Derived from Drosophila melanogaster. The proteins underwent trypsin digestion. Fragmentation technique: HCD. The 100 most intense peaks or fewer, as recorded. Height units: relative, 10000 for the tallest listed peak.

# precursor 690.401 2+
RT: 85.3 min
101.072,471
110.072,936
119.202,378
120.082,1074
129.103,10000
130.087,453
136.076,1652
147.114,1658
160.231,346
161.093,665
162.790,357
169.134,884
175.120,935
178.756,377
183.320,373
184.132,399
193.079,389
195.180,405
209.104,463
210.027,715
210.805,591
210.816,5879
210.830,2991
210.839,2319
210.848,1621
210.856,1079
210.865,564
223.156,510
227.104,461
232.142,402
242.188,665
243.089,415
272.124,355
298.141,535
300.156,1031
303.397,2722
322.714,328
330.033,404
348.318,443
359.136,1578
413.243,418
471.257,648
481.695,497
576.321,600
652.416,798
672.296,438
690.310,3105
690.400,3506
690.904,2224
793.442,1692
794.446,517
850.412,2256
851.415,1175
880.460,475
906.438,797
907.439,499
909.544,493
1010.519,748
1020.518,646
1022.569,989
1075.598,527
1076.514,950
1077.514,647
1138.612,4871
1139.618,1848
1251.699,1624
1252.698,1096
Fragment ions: nothing assigned
Likeliest peptide: no reliable match
Neutral mass: 1378.787 Da